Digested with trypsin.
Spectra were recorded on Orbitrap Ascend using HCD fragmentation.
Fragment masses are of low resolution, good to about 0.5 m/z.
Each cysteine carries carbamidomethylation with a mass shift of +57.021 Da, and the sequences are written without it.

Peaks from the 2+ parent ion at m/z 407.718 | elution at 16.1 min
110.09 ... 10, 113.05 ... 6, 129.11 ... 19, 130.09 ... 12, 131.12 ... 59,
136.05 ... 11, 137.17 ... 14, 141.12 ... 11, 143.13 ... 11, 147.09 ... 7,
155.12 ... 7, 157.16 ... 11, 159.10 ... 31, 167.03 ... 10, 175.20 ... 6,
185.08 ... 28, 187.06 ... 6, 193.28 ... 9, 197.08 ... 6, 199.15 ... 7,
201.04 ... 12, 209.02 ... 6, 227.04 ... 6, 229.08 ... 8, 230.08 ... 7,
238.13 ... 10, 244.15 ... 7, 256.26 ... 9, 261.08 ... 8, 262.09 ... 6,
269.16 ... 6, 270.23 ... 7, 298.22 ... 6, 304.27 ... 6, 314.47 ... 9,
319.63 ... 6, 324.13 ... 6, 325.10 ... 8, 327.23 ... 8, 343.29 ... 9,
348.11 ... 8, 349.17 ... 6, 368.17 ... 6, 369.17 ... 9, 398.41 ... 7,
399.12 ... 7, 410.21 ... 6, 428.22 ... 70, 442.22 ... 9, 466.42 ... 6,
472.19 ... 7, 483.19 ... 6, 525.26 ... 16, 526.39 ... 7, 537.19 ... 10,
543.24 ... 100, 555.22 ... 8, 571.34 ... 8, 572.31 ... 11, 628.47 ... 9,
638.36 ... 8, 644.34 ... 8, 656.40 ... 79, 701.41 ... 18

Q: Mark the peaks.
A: 185.08 is y1 +R(+10), 256.26 is y2 +A, 327.23 is y3 +A, 428.22 is y4 +T, 543.24 is y5 +D, 656.40 is y6 +L, 159.10 is b2 +SA, 167.03 is y1-H2O, 238.13 is y2-H2O, 410.21 is y4-H2O, 525.26 is y5-H2O, 638.36 is y6-H2O, 141.12 is b2-H2O, 369.17 is b4-H2O, 131.12 is a2, 244.15 is a3, 526.39 is y5-H2O+i

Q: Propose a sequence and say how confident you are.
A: SALDTAAR(+10)
Chance of being right: 99%

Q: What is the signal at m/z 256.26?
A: You are looking at y2 at m/z 256.26, which corresponds to the last 2 residues (AR), charge 1+.

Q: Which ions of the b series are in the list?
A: b2.

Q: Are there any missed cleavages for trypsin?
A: None present.